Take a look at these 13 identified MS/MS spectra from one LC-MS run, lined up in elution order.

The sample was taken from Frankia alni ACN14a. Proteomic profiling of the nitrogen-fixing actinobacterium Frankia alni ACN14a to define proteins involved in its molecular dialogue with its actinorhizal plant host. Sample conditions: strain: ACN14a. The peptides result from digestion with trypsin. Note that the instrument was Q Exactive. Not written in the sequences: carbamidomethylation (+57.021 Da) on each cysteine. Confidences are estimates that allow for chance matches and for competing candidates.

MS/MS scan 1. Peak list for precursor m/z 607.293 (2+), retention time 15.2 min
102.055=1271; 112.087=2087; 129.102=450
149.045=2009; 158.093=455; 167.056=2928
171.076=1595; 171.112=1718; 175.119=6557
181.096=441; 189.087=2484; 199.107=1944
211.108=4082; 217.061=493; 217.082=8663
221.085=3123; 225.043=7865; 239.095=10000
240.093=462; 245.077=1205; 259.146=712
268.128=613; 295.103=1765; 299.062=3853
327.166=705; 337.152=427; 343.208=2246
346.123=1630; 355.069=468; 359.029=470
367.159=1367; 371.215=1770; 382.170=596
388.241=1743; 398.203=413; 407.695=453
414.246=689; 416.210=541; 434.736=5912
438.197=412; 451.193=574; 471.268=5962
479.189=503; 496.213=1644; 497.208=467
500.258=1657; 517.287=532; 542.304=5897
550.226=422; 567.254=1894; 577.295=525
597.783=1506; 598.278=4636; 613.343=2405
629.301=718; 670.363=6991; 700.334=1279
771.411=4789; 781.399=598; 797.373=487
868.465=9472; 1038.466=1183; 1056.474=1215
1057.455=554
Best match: TDEPTGAAGAPAR [near certain, 99%]
Bond coverage: 10 of 12
Peptide ends: one end was not made by the enzyme
Annotated peaks: 102.055 = immonium E | 112.087 = immonium R-17 | 158.093 = y1-17 | 171.112 = PT-28 internal | 175.119 = y1 | 181.096 = PT-18 internal | 189.087 = a2 | 199.107 = PT internal | 217.082 = b2 | 245.077 = DE internal | 327.166 = PTGA internal | 343.208 = y3 | 346.123 = b3 | 398.203 = PTGAA internal | 414.246 = y4 | 434.736 = y10^2+ | 471.268 = y5 | 542.304 = y6 | 613.343 = y7 | 670.363 = y8 | 771.411 = y9 | 868.465 = y10

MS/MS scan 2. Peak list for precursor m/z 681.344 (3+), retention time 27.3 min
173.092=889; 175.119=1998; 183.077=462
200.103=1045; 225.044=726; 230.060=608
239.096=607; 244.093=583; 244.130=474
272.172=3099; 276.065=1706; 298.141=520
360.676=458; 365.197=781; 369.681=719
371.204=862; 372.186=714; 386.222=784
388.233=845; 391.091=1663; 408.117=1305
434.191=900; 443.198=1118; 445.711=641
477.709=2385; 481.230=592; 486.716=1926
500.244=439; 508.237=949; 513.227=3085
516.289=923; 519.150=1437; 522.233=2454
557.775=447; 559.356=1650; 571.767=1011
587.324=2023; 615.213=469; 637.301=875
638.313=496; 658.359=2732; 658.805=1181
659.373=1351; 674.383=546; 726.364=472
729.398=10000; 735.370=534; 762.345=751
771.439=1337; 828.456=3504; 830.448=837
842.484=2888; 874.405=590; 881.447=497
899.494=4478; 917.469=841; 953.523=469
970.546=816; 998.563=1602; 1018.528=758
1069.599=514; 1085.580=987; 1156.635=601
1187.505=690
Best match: RVDEHTM[Oxidation]SAVAGPDAVTLR as its M+1 isotope [near certain, 99%]
Bond coverage: 13 of 18
Annotated peaks: 175.119 = y1 | 360.676 = b6-18^2+ | 369.681 = b6^2+ | 371.204 = b3 | 386.222 = y7^2+ | 434.191 = b7-18^2+ | 443.198 = b7^2+ | 477.709 = b8-18^2+ | 486.716 = b8^2+ | 500.244 = b4 | 513.227 = b9-18^2+ | 522.233 = b9^2+ | 559.356 = y5 | 571.767 = b10^2+ | 637.301 = b5 | 674.383 = y6 | 771.439 = y7 | 828.456 = y8 | 899.494 = y9 | 998.563 = y10 | 1069.599 = y11 | 1156.635 = y12

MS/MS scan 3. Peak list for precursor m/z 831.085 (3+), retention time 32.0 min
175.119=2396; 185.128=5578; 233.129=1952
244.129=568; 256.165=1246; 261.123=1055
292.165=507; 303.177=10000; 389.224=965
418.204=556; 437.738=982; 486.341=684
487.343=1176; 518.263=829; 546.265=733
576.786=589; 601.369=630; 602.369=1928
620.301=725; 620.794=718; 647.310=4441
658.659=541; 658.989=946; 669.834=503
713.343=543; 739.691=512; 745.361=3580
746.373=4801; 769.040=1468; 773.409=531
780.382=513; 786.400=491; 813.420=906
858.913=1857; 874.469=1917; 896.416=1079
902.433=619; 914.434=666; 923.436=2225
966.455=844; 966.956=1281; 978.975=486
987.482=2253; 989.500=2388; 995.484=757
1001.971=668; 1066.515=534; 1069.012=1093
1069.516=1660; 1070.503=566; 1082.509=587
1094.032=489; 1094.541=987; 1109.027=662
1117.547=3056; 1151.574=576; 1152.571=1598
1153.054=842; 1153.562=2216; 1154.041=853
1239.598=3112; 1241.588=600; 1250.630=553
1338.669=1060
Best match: ALAPYKEGTGYVSYDKVTQDQR as its M+2 isotope [near certain, 99%]
Bond coverage: 17 of 21
Annotated peaks: 175.119 = y1 | 185.128 = b2 | 233.129 = PY-28 internal | 244.129 = DK internal | 256.165 = b3 | 261.123 = PY internal | 292.165 = YK internal | 303.177 = y2 | 418.204 = y3 | 437.738 = y7^2+ | 518.263 = PYKE internal | 546.265 = y4 | 576.786 = y9^2+ | 620.301 = y10^2+ | 647.310 = y5 | 669.834 = y11^2+ | 745.361 = y19^3+ | 746.373 = y6 | 769.040 = y20^3+ | 813.420 = b8-17 | 858.913 = y15^2+ | 874.469 = y7 | 914.434 = y16-18^2+ | 923.436 = y16^2+ | 978.975 = y17-17^2+ | 987.482 = y17^2+ | 989.500 = y8 | 1069.012 = y18^2+ | 1069.516 = y18^2+ iso1 | 1094.032 = b20^2+ | 1094.541 = b20^2+ iso1 | 1109.027 = y19-17^2+ | 1117.547 = y19^2+ | 1151.574 = b11 | 1152.571 = y9 | 1153.054 = y20^2+ | 1153.562 = y20^2+ iso1 | 1239.598 = y10 | 1250.630 = b12 | 1338.669 = y11

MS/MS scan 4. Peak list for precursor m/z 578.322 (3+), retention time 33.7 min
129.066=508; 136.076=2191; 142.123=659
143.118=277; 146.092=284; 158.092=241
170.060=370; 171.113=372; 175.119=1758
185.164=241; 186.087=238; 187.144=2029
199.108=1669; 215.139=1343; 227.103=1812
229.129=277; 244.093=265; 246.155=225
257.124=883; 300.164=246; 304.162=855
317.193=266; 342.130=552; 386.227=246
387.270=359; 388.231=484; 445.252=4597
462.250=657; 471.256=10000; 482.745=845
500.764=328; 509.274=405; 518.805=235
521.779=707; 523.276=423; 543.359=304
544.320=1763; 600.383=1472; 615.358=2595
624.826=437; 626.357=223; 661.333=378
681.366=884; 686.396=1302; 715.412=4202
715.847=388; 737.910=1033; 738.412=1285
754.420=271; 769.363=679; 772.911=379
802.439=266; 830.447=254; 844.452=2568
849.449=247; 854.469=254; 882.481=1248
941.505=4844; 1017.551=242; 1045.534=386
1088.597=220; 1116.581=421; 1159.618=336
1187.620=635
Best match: AGQLLRDQYAAVGAAAR as its M+2 isotope [very likely, 90%]
Bond coverage: 15 of 16
Annotated peaks: 129.066 = b2 | 136.076 = immonium Y | 158.092 = y1-17 | 175.119 = y1 | 229.129 = a3 | 246.155 = y2 | 257.124 = b3 | 300.164 = y3-17 | 317.193 = y3 | 388.231 = y4 | 445.252 = y5 | 523.276 = b9^2+ | 544.320 = y6 | 615.358 = y7 | 624.826 = y12^2+ | 681.366 = y13^2+ | 686.396 = y8 | 737.910 = y14^2+ | 738.412 = y14^2+ iso1 | 754.420 = b7 | 830.447 = y16^2+ | 849.449 = y9 | 882.481 = b8 | 1017.551 = a9 | 1045.534 = b9 | 1116.581 = b10 | 1159.618 = a11 | 1187.620 = b11

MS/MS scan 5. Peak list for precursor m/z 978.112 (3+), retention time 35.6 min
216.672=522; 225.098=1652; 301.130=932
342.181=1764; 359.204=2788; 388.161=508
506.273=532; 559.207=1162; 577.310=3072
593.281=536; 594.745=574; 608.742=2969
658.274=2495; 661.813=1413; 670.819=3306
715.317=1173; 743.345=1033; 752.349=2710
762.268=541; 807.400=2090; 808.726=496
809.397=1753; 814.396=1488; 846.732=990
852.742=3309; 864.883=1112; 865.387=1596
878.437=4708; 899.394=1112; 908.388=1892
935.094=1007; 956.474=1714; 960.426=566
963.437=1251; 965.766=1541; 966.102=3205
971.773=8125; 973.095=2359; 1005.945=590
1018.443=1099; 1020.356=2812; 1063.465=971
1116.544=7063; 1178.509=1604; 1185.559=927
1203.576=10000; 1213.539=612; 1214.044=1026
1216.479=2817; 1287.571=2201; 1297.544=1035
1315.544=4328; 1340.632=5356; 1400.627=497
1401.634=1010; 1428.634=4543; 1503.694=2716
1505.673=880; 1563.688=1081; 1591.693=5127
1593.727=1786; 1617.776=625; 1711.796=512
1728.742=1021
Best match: EMDDRDEEPVVIYHSHTATEAFPSR as its M+1 isotope [near certain, 99%]
Bond coverage: 16 of 24
Annotated peaks: 225.098 = HS internal | 301.130 = YH internal | 342.181 = y3-17 | 359.204 = y3 | 388.161 = YHS internal | 506.273 = y4 | 559.207 = b9^2+ | 577.310 = y5 | 593.281 = y11-18^2+ | 608.742 = b10^2+ | 658.274 = b11^2+ | 661.813 = y12-18^2+ | 670.819 = y12^2+ | 743.345 = y13-18^2+ | 752.349 = y13^2+ | 762.268 = b6 | 807.400 = y7 | 852.742 = y22^3+ | 864.883 = b14^2+ | 865.387 = b14^2+ iso1 | 878.437 = y8 | 899.394 = b15-18^2+ | 908.388 = b15^2+ | 956.474 = y17^2+ | 971.773 = precursor-18^3+ | 1018.443 = b17-18^2+ | 1020.356 = b8 | 1116.544 = y10 | 1185.559 = y11-18 | 1203.576 = y11 | 1213.539 = b21^2+ | 1214.044 = b21^2+ iso1 | 1216.479 = b10 | 1297.544 = b11-18 | 1315.544 = b11 | 1340.632 = y12 | 1400.627 = a12 | 1401.634 = y24^2+ | 1428.634 = b12 | 1503.694 = y13 | 1563.688 = a13 | 1591.693 = b13 | 1728.742 = b14

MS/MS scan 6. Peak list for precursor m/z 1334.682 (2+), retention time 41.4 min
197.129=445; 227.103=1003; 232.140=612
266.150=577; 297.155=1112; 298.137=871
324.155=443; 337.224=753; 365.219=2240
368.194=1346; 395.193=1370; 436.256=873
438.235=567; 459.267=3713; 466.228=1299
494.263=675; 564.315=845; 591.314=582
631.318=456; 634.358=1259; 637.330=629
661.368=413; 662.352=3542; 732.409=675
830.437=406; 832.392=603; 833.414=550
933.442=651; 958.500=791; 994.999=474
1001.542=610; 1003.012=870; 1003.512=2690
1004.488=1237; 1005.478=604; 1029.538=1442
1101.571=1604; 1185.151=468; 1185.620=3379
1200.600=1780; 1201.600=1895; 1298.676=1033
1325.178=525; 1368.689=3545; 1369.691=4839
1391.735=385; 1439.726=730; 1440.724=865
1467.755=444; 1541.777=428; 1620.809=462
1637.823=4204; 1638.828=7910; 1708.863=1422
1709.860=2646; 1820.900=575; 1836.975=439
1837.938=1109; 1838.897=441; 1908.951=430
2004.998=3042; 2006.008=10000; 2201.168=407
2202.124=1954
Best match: APEPAPVPAQAPTAPAPVATSNGDGGIGR as its M+2 isotope [near certain, 98%]
Bond coverage: 15 of 28
Annotated peaks: 232.140 = y2 | 266.150 = PAP internal | 297.155 = PAQ internal | 298.137 = b3 | 324.155 = PEP internal | 365.219 = PAPV internal | 368.194 = PAQA internal | 395.193 = b4 | 436.256 = PAPVA internal | 438.235 = a5 | 459.267 = y5 | 466.228 = b5 | 564.315 = PVPAQA internal | 591.314 = PEPAPV internal | 631.318 = y7 | 634.358 = a7 | 662.352 = b7 | 830.437 = b9 | 832.392 = y9 | 933.442 = y10 | 958.500 = b10 | 1001.542 = a11 | 1003.012 = y22^2+ | 1003.512 = y22^2+ iso1 | 1029.538 = b11 | 1200.600 = y13 | 1201.600 = y13 iso1 | 1298.676 = b14 | 1325.178 = precursor-17^2+ | 1368.689 = y15 | 1369.691 = y15 iso1 | 1439.726 = y16 | 1440.724 = y16 iso1 | 1620.809 = y18-17 | 1637.823 = y18 | 1638.828 = y18 iso1 | 1708.863 = y19 | 1709.860 = y19 iso1 | 2004.998 = y22 | 2006.008 = y22 iso1

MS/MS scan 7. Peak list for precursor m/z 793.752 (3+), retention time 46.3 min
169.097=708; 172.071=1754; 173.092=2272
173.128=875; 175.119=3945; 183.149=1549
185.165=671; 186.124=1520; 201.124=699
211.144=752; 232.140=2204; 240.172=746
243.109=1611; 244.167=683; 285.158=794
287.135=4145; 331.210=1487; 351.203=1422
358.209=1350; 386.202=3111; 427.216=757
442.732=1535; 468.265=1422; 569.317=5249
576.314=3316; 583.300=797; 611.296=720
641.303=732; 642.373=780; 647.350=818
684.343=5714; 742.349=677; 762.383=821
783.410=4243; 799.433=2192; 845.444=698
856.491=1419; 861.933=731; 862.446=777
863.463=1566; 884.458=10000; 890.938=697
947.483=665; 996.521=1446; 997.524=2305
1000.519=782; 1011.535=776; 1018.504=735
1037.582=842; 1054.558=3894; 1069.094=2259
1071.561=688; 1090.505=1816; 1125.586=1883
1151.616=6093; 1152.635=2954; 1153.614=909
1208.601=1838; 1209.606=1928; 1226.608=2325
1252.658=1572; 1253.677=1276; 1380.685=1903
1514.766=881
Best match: TANVVLGHAFDTPGITVDTHVGR as its M+2 isotope [near certain, 99%]
Bond coverage: 17 of 22
Annotated peaks: 173.092 = b2 | 173.128 = TV-28 internal | 175.119 = y1 | 201.124 = TV internal | 232.140 = y2 | 285.158 = y5^2+ | 287.135 = b3 | 331.210 = y3 | 358.209 = a4 | 386.202 = b4 | 442.732 = y8^2+ | 468.265 = y4 | 569.317 = y5 | 576.314 = y11^2+ | 684.343 = y6 | 783.410 = y7 | 861.933 = y16^2+ | 863.463 = b9 | 884.458 = y8 | 996.521 = y19^2+ | 997.524 = y9 | 1054.558 = y10 | 1125.586 = b11 | 1151.616 = y11 | 1208.601 = b12-18 | 1209.606 = b12-17 | 1226.608 = b12 | 1252.658 = y12 | 1380.685 = b14 | 1514.766 = y14

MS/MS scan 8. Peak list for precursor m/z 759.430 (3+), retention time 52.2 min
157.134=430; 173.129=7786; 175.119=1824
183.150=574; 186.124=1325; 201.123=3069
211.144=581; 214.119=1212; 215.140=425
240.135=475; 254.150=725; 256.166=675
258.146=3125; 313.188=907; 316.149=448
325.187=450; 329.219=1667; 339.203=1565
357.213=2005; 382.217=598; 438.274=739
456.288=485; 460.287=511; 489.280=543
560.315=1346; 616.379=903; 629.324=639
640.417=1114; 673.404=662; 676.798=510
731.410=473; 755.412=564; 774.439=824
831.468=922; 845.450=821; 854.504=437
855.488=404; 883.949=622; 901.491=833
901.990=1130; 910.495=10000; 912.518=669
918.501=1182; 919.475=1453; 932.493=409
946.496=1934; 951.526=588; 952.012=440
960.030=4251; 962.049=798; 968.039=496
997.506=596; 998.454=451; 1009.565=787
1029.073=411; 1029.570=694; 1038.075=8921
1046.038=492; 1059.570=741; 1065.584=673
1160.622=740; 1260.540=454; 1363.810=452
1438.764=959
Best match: TVGVVPQRPYLFSGTIASNLR as its M+1 isotope [very likely, 90%]
Bond coverage: 11 of 20
Annotated peaks: 173.129 = a2 | 175.119 = y1 | 201.123 = b2 | 215.140 = TI internal | 240.135 = b3-18 | 256.166 = VGV internal | 258.146 = b3 | 325.187 = VPQ internal | 329.219 = a4 | 339.203 = b4-18 | 357.213 = b4 | 382.217 = PQR internal | 438.274 = b5-18 | 489.280 = y4 | 560.315 = y5 | 673.404 = y6 | 831.468 = y8 | 901.990 = y16-17^2+ | 910.495 = y16^2+ | 918.501 = y9 | 960.030 = y17^2+ | 1009.565 = y18^2+ | 1029.073 = y19-18^2+ | 1029.570 = y19-17^2+ | 1038.075 = y19^2+ | 1438.764 = y13

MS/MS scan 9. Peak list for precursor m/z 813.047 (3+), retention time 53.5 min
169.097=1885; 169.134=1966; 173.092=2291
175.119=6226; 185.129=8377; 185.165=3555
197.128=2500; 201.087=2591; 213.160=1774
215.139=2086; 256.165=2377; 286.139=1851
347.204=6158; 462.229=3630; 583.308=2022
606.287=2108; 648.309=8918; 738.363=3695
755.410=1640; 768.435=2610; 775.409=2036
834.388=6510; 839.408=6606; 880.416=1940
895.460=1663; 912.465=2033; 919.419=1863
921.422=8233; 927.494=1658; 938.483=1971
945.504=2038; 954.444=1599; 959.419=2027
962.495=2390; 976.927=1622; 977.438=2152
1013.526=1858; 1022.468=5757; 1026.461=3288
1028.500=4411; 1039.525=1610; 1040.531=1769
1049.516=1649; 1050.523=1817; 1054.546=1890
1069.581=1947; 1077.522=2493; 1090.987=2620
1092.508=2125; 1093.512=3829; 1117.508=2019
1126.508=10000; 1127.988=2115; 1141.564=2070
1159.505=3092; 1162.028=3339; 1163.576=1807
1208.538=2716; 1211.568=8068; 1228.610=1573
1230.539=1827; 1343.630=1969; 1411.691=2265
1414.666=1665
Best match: LAAEVDRLCAEDATSWWDATR as its M+1 isotope [near certain, 99%]
Bond coverage: 16 of 20
Annotated peaks: 173.092 = AT internal | 175.119 = y1 | 185.129 = b2 | 201.087 = AE internal | 256.165 = b3 | 347.204 = y3 | 462.229 = y4 | 606.287 = b11-17^2+ | 648.309 = y5 | 755.410 = b7 | 834.388 = y6 | 919.419 = y15^2+ | 921.422 = y7 | 976.927 = y16^2+ | 1022.468 = y8 | 1026.461 = y17^2+ | 1090.987 = y18^2+ | 1093.512 = y9 | 1117.508 = y19-18^2+ | 1126.508 = y19^2+ | 1162.028 = y20^2+ | 1208.538 = y10 | 1211.568 = b11-17 | 1228.610 = b11 | 1343.630 = b12 | 1414.666 = b13

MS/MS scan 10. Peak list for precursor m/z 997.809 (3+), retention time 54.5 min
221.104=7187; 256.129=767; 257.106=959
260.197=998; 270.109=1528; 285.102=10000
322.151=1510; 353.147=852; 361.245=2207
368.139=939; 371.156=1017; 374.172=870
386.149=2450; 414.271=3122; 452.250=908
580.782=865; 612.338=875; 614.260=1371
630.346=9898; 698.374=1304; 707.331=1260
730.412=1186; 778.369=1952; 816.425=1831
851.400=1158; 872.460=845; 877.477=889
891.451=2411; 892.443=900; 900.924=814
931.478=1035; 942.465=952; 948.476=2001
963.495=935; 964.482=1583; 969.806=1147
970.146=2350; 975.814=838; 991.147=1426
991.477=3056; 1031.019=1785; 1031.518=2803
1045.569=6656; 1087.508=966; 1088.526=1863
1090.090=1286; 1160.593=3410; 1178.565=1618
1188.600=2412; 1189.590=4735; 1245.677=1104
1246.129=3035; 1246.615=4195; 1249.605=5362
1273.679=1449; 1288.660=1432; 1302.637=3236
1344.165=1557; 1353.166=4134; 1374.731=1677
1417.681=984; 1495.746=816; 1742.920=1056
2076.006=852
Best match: M[Oxidation]HTLDSLDAESLRTDVPEFWPGDTLK as its M+2 isotope [very likely, 90%]
Bond coverage: 12 of 25
Annotated peaks: 221.104 = b2-64 | 257.106 = a2 | 260.197 = y2 | 270.109 = PGD internal | 285.102 = b2 | 322.151 = b3-64 | 361.245 = y3 | 368.139 = b3-18 | 371.156 = PGDT internal | 374.172 = PEF internal | 386.149 = b3 | 612.338 = y6-18 | 614.260 = b5 | 630.346 = y6 | 816.425 = y7 | 900.924 = b16^2+ | 963.495 = y8 | 975.814 = precursor-64^3+ | 991.147 = precursor-18^3+ | 991.477 = precursor-17^3+ | 1031.019 = y18^2+ | 1031.518 = y18^2+ iso1 | 1087.508 = b19^2+ | 1088.526 = y19^2+ | 1188.600 = y21^2+ | 1189.590 = y10 | 1288.660 = y11 | 1302.637 = y23^2+ | 1344.165 = y24-18^2+ | 1353.166 = y24^2+

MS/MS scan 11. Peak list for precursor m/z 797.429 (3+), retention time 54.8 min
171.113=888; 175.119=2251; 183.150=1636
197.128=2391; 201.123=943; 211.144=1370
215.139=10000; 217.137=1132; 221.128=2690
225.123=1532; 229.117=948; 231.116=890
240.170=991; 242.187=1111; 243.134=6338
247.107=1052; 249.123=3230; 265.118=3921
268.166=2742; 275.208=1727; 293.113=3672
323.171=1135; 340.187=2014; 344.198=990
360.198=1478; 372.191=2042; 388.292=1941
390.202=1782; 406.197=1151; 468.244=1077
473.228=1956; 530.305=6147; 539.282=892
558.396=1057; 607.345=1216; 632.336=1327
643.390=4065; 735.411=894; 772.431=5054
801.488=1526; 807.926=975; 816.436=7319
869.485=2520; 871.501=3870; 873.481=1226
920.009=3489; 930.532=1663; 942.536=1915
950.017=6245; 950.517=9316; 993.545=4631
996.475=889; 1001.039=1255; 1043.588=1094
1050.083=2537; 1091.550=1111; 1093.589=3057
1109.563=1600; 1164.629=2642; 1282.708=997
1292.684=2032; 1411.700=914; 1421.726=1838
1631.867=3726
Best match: ELFTPGLPLEQAYENEAVLKK as its M+1 isotope [near certain, 99%]
Bond coverage: 13 of 20
Annotated peaks: 171.113 = GL internal | 183.150 = LP-28 internal | 211.144 = LP internal | 215.139 = a2 | 221.128 = FT-28 internal | 225.123 = b2-18 | 242.187 = LK internal | 243.134 = b2 | 249.123 = FT internal | 265.118 = YE-28 internal | 268.166 = PGL internal | 275.208 = y2 | 293.113 = YE internal | 340.187 = PLE internal | 372.191 = b3-18 | 388.292 = y3 | 390.202 = b3 | 468.244 = PLEQ internal | 539.282 = PLEQA internal | 558.396 = y5 | 607.345 = PGLPLE internal | 801.488 = y7 | 807.926 = y14-17^2+ | 816.436 = y14^2+ | 930.532 = y8 | 950.017 = y17^2+ | 950.517 = y17^2+ iso1 | 1093.589 = y9 | 1164.629 = y10 | 1292.684 = y11 | 1421.726 = y12 | 1631.867 = y14

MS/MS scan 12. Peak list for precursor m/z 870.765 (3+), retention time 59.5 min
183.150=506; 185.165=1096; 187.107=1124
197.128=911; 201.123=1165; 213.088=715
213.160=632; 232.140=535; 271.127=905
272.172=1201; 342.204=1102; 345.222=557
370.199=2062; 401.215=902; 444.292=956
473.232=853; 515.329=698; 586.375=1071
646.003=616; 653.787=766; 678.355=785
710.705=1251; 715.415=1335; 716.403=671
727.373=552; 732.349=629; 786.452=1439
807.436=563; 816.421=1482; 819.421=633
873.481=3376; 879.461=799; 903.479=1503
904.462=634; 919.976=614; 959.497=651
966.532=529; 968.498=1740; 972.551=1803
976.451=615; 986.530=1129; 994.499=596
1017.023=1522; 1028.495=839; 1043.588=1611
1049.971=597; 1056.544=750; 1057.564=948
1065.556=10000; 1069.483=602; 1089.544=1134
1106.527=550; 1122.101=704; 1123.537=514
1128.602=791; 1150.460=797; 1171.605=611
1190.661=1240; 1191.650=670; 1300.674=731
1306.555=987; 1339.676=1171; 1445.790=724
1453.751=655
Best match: DVDGDKDGYGGAVGLFAVSAEAAGLVR as its M+1 isotope [very likely, 90%]
Bond coverage: 11 of 26
Annotated peaks: 187.107 = a2 | 444.292 = y4 | 515.329 = y5 | 586.375 = y6 | 653.787 = b14^2+ | 715.415 = y7 | 786.452 = y8 | 873.481 = y9 | 972.551 = y10 | 1043.588 = y11 | 1150.460 = b12 | 1190.661 = y12 | 1306.555 = b14

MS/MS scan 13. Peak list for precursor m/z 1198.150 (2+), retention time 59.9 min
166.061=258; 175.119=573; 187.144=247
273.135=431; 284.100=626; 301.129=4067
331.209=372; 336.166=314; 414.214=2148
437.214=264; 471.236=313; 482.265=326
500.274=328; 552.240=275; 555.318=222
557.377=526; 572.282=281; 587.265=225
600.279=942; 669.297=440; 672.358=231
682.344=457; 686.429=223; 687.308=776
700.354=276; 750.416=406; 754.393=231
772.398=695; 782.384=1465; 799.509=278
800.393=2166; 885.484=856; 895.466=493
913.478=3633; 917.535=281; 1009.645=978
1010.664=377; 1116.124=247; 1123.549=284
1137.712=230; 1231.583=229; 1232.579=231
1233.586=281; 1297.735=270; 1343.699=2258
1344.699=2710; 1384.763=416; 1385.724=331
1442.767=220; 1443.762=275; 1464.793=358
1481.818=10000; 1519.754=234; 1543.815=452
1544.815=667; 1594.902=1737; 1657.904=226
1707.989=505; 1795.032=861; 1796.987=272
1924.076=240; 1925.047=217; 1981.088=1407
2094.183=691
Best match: YHIGESLLPSCQPILELLGVR as its M+1 isotope [near certain, 99%]
Bond coverage: 17 of 20
Annotated peaks: 175.119 = y1 | 273.135 = a2 | 301.129 = b2 | 331.209 = y3 | 414.214 = b3 | 437.214 = HIGE internal | 471.236 = b4 | 557.377 = y5 | 572.282 = a5 | 600.279 = b5 | 669.297 = b6-18 | 686.429 = y6 | 687.308 = b6 | 772.398 = a7 | 782.384 = b7-18 | 799.509 = y7 | 800.393 = b7 | 885.484 = a8 | 895.466 = b8-18 | 913.478 = b8 | 1009.645 = y9 | 1116.124 = y20^2+ | 1137.712 = y10 | 1297.735 = y11 | 1384.763 = y12 | 1464.793 = y13-17 | 1481.818 = y13 | 1594.902 = y14 | 1707.989 = y15 | 1795.032 = y16 | 1924.076 = y17 | 1981.088 = y18 | 2094.183 = y19